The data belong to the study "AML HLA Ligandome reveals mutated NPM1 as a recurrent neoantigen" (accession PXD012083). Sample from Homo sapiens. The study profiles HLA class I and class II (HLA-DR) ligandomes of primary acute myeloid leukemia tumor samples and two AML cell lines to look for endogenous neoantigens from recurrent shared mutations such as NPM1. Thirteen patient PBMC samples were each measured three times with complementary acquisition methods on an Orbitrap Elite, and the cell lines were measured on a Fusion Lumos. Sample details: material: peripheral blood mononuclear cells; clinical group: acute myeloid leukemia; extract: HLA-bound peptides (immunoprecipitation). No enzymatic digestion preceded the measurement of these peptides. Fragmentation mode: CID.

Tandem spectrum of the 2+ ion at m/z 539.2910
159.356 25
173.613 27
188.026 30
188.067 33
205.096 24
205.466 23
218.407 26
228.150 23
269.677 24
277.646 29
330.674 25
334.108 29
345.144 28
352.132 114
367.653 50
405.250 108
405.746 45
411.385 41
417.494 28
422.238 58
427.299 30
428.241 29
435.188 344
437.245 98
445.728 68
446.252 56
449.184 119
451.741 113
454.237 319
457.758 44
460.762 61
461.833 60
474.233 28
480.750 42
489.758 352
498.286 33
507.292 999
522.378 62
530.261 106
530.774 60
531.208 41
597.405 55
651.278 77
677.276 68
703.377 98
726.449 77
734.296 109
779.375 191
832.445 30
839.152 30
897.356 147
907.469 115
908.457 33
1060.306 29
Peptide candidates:
1. VAKKLGEM[Oxidation]W, 99%
Mods: oxidation on M8 | Molecular formula: C49H80N12O13S | Theoretical neutral mass: 1076.5689 Da | Error: -1.3 ppm | Explained intensity: 58% | Cleavages seen: 7 of 8 | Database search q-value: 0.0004 | Order not fixed by the main ion series: L5-G6
Annotated peaks: y1 205.096, GEM[Oxidation] internal 334.108, y2 352.132, y7-CH4SO^2 422.238, b4 427.299, b8-H2O^2 428.241, b8^2 437.245, y7-NH3^2 445.728, y7^2 454.237, y8-CH4SO^2 457.758, y8-H2O^2 480.750, y8^2 489.758, prec-CH4SO^2 507.292, b5-H2O 522.378, prec-NH3^2 530.774, b6 597.405, y5 651.278, b7 726.449, y6 779.375, y7 907.469